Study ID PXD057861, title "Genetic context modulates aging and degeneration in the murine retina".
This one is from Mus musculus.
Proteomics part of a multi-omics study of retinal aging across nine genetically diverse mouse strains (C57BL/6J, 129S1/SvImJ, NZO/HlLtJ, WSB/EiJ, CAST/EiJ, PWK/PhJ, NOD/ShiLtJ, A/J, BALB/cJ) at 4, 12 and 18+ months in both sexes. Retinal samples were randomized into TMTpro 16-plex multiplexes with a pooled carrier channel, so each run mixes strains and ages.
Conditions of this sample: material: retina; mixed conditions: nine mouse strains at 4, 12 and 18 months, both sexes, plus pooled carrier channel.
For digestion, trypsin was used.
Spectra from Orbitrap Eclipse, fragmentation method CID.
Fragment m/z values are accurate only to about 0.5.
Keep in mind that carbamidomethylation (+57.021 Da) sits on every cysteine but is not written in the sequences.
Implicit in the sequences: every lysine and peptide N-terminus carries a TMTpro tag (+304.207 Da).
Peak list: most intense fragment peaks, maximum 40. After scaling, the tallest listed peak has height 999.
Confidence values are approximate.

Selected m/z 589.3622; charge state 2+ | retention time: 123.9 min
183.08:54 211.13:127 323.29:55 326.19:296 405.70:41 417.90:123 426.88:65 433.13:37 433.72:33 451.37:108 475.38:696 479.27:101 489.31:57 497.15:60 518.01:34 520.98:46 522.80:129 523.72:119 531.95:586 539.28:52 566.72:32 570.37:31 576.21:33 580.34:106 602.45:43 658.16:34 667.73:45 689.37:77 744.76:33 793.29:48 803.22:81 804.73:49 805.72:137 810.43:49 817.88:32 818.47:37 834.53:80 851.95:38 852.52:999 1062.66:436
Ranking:
  ALLSYPLP: 0.99
Mods: only the fixed ones | Molecular formula: C51[13C]7H93N9[15N]2O14 | Share of listed intensity explained: 40% | Bond coverage: 3 of 7 | Species: Mus musculus | Neutral mass: 1176.710 Da | Termini: one end was not made by the enzyme
Fragment ions: y2-H2O = 211.13 | y3 = 326.19 | y5 = 576.21 | p-H2O^2 = 580.34 | b3 = 602.45 | b5-H2O = 834.53 | b5 = 852.52 | b7 = 1062.66